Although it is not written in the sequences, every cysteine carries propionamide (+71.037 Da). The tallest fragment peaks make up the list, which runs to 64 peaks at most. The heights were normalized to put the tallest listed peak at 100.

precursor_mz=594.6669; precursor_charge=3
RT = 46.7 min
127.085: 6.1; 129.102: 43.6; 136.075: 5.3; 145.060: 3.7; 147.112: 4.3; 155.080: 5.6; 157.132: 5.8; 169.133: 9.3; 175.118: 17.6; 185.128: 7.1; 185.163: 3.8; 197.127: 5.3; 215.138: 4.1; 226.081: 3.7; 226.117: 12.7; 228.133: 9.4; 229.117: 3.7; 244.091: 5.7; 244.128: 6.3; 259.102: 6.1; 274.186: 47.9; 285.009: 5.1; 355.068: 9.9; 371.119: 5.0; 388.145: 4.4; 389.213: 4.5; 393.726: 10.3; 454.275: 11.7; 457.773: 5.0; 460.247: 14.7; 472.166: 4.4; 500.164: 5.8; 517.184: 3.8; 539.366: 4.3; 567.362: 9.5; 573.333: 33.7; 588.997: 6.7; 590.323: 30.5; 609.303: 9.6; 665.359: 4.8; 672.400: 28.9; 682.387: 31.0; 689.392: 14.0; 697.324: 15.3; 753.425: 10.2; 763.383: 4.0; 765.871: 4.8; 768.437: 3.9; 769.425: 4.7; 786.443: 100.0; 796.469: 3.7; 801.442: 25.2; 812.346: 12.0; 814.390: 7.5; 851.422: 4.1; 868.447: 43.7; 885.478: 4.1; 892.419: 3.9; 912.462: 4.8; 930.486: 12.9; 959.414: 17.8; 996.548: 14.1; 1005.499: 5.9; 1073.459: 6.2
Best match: RTPVIDADKPVSSQLR 99%
Modified residues: none; Intensity explained: 44%; Bonds covered: 9 of 15; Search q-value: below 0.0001; Organism: Homo sapiens; Precursor neutral mass: 1780.979 Da; Order not fixed by the main ion series: R1-V4, S12-L15
Peak labels:
169.133,int(PV-CO)
175.118,y1
197.127,int(PV)
229.117,int(ID)
244.128,int(DK)
393.726,y7++
454.275,b4
457.773,y8++
539.366,a5
567.362,b5
590.323,y5
665.359,b6-NH3
682.387,b6
689.392,y6
753.425,b7
768.437,y7-H2O
769.425,y7-NH3
786.443,y7
851.422,b8-NH3
868.447,b8
996.548,b9
Probable co-eluting peptide: SGNEEVLADVR [z=2] - b2 145.060, b3 259.102, y2 274.186, b4 388.145, y3 389.213, y4 460.247, b5 517.184, y5 573.333, y6 672.400, y7 801.442, y8 930.486

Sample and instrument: The sample is from Homo sapiens. Recorded for this sample: material: brain tissue, Brodmann area 39; extract: sarkosyl-insoluble fraction; clinical group: corticobasal degeneration. Protease: trypsin. MS/MS on Q Exactive HF, fragmentation by HCD.